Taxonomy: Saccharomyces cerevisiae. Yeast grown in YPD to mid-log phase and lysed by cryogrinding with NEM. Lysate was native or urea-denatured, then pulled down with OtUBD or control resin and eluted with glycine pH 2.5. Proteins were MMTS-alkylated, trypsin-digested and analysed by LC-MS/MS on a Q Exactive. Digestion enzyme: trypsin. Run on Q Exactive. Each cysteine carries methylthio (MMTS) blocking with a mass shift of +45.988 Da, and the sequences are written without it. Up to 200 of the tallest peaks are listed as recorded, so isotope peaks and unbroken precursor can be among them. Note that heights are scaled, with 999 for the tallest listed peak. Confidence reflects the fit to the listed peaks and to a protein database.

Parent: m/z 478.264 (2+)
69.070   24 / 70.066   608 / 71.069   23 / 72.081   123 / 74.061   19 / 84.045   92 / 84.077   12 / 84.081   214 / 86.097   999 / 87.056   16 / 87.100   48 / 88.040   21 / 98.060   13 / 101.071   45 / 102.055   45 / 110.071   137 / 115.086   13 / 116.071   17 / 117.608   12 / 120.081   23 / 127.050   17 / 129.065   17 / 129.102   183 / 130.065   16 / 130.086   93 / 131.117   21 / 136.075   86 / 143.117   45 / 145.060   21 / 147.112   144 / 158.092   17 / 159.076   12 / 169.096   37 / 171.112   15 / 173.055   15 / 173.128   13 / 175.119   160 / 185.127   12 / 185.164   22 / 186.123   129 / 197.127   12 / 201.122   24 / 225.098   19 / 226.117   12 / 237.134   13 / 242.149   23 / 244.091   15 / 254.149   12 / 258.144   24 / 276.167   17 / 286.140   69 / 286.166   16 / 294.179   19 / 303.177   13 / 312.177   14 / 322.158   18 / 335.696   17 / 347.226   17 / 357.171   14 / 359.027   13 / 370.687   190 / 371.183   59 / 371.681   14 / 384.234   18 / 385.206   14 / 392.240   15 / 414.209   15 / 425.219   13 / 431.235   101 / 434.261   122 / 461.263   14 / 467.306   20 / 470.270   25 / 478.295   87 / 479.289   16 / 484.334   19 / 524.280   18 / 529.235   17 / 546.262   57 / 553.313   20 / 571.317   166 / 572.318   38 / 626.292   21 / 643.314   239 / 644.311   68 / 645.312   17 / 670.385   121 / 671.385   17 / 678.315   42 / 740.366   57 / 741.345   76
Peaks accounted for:
y1 +K	147.112
y3 +SL	347.226
y4 +S	434.261
y5 +H	571.317
y5 2+	286.166
y6 +V	670.385
y6 2+	335.696
y7 2+ +I	392.240
b2 +GD	173.055
b3 +I	286.140
b4 +V	385.206
y1-H2O	129.102
y1-NH3	130.086
y5-H2O	553.313
b7-H2O	678.315
a2	145.060
a3	258.144
int. SL-CO	173.128
int. SL	201.122
int. HS	225.098
int. VH	237.134
immonium V	72.081
immonium K-NH3	84.081
immonium L/I	86.097
immonium D	88.040
immonium H	110.071
immonium L/I isotope	87.100
y5 isotope	572.318
y6 isotope	671.385
Peptide: GDIVHSSLK - high, 99%
Modifications: none
Monoisotopic mass: 954.5134 Da
Explained intensity: 49%
Protein's organism: Saccharomyces cerevisiae
Residues whose order the peaks leave open: G1-D2, S7-L8